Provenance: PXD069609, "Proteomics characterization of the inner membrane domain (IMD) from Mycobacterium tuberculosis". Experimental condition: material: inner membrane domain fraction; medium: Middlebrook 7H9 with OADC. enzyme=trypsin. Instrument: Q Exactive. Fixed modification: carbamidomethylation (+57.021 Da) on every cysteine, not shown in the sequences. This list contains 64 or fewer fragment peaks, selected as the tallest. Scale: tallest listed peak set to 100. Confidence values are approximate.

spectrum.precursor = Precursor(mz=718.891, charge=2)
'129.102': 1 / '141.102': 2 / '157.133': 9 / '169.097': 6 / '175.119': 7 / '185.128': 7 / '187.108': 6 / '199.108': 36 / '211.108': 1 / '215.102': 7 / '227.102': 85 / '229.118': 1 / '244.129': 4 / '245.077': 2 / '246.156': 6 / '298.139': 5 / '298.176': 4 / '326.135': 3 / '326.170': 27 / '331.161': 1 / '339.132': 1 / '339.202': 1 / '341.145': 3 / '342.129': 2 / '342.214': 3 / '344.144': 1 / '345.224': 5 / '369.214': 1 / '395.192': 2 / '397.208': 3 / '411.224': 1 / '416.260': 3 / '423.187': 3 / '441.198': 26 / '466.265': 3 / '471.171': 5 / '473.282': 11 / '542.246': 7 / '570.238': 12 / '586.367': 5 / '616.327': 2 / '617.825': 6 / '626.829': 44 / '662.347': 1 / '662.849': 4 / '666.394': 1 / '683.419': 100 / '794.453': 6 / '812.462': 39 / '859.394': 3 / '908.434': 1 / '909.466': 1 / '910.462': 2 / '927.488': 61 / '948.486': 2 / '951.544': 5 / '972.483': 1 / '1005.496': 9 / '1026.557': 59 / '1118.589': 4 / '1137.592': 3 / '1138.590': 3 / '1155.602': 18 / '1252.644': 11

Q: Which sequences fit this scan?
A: IAPEVDEPLGAVAR
Probability correct: 99%

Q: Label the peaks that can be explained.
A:
141.102	AP-CO internal
157.133	a2+
169.097	AP internal
175.119	y1+
185.128	b2+
187.108	VD-CO internal
199.108	PE-CO internal
211.108	EV-H2O internal
215.102	VD internal
227.102	PE internal
229.118	EV internal
245.077	DE internal
246.156	y2+
298.139	APE internal
326.135	EVD-H2O internal
326.170	PEV internal
339.202	PLGA internal
342.129	DEP internal
342.214	y7++
344.144	EVD internal
345.224	y3+
397.208	APEV internal
411.224	b4+
416.260	y4+
441.198	PEVD internal
473.282	y5+
570.238	PEVDE internal
586.367	y6+
617.825	y12-H2O++
626.829	y12++
662.347	y13++
666.394	y7-NH3+
683.419	y7+
794.453	y8-H2O+
812.462	y8+
910.462	y9-NH3+
927.488	y9+
1026.557	y10+
1137.592	y11-H2O+
1138.590	y11-H2O+ isotope
1155.602	y11+
1252.644	y12+

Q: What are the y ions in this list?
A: y1, y2, y3, y4, y5, y6, y7, y8, y9, y10, y11, y12 and y13.

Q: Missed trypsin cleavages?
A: None.